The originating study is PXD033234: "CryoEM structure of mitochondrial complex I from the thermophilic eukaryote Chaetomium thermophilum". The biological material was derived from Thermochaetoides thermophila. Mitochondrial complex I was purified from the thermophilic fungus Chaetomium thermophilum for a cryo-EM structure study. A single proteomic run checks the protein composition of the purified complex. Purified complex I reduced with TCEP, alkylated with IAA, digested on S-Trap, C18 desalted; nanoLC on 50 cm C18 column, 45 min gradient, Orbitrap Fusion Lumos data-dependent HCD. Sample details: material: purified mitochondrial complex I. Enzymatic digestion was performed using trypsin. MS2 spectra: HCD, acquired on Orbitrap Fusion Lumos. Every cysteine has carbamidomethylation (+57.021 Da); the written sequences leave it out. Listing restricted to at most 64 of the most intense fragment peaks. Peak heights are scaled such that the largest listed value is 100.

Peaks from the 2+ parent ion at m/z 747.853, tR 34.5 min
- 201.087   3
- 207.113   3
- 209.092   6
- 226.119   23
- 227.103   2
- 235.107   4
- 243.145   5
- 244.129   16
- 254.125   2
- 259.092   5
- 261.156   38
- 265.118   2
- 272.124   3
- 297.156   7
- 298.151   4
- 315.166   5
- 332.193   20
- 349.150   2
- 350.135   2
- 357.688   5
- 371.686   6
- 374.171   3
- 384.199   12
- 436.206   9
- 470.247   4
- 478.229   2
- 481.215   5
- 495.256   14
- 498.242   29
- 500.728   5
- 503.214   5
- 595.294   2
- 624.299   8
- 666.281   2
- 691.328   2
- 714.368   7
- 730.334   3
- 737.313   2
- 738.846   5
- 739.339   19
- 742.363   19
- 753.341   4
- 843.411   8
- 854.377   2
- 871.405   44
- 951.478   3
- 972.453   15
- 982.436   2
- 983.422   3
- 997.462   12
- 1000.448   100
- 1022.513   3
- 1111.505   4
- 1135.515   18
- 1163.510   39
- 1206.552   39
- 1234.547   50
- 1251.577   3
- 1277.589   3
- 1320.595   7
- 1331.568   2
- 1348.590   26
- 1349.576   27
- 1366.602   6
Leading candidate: (ac)-ANRNPFEEYANK
Estimated confidence: 99%
Modified residues: acetylation on the N-terminus | Molecular formula: C65H95N19O22 | Calculated mass: 1493.6899 Da | Share of listed intensity explained: 86% | Cleavages seen: 10 of 11 | Organism: Chaetomium thermophilum | Precursor neutral mass: 1493.691 Da
Peak labels: 261.156 is y2+, 332.193 is y3+, 495.256 is y4+, 624.299 is y5+, 753.341 is y6+, 997.462 is y8+, 1111.505 is y9+, 691.328 is y11++, 384.199 is b3+, 498.242 is b4+, 595.294 is b5+, 742.363 is b6+, 371.686 is b6++, 871.405 is b7+, 436.206 is b7++, 1000.448 is b8+, 500.728 is b8++, 1163.510 is b9+, 1234.547 is b10+, 1348.590 is b11+, 243.145 is y2-H2O+, 244.129 is y2-NH3+, 315.166 is y3-NH3+, 478.229 is y4-NH3+, 481.215 is b4-NH3+, 854.377 is b7-NH3+, 982.436 is b8-H2O+, 983.422 is b8-NH3+, 1331.568 is b11-NH3+, 666.281 is b11-NH3++, 470.247 is a4+, 714.368 is a6+, 843.411 is a7+, 972.453 is a8+, 1135.515 is a9+, 1206.552 is a10+, 1320.595 is a11+, 738.846 is prec-H2O++, 739.339 is prec-NH3++, 207.113 is internal YA-CO, 235.107 is internal YA, 259.092 is internal EE, 349.150 is internal YAN, 374.171 is internal PFE, 503.214 is internal PFEE, 737.313 is internal PFEEYA